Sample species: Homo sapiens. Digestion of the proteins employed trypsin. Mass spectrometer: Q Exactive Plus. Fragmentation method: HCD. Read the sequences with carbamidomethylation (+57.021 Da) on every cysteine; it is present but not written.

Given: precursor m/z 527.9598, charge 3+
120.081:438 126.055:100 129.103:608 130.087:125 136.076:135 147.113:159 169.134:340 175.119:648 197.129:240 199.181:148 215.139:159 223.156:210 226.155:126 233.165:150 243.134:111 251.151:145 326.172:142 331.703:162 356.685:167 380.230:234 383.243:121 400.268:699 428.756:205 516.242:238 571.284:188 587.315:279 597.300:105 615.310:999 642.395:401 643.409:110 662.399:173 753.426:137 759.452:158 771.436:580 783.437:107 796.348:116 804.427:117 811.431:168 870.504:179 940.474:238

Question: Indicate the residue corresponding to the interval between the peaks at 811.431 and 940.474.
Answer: The residue matching the gap of 129.043 is glutamate (E), residue mass 129.043.

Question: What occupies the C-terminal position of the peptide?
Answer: Arginine (R).

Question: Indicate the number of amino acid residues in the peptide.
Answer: Peptide length = 13 residues.

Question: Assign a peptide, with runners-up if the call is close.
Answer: ERETVPVELEPKR, 99%

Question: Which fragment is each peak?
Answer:
internal-VP-CO 169.134
y(1) 175.119
internal-VP 197.129
internal-EL-CO 215.139
internal-PK 226.155
internal-EL 243.134
internal-PVE 326.172
b(6) 2+ 356.685
y(3)-NH3 383.243
y(3) 400.268
b(4) 516.242
a(5) 587.315
b(5)-H2O 597.300
b(5) 615.310
y(5) 642.395
y(6)-H2O 753.426
y(6) 771.436
a(7) 783.437
b(7) 811.431
y(7) 870.504
b(8) 940.474